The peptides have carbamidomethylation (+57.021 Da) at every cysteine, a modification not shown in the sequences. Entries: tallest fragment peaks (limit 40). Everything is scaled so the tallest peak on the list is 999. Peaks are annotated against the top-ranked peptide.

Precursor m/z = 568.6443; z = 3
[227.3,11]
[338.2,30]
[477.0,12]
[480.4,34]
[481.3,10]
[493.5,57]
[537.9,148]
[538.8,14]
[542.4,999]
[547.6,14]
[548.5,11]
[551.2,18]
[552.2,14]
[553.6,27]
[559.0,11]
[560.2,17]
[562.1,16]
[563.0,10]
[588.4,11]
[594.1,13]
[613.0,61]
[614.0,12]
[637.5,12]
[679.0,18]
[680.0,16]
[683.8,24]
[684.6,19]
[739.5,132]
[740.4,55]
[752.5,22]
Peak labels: 338.2 -> y2, 752.5 -> y5, 613.0 -> y9 2+, 739.5 -> y12 2+, 480.4 -> b5, 481.3 -> b5 isotope
Leading candidate: LLPGVPEFVDWLYR, 90%
Modifications: none
Mass error: +1.6 ppm
Explained intensity: 16%
Backbone bonds with an ion: 4 of 13
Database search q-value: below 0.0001
Observed mass: 1702.911 Da
Stretches of unproven order: P3-V5, P6-V9, D10-L12, Y13-R14

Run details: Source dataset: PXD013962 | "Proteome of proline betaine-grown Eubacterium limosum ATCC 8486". The sample was prepared from Eubacterium limosum. Experimental condition: strain: ATCC 8486; material: cells; medium: defined medium with 50 mM proline betaine; treatment: growth substrate proline betaine. The proteins had been digested by trypsin. Run on Orbitrap Fusion. MS2 resolution: low (0.5 m/z tolerance).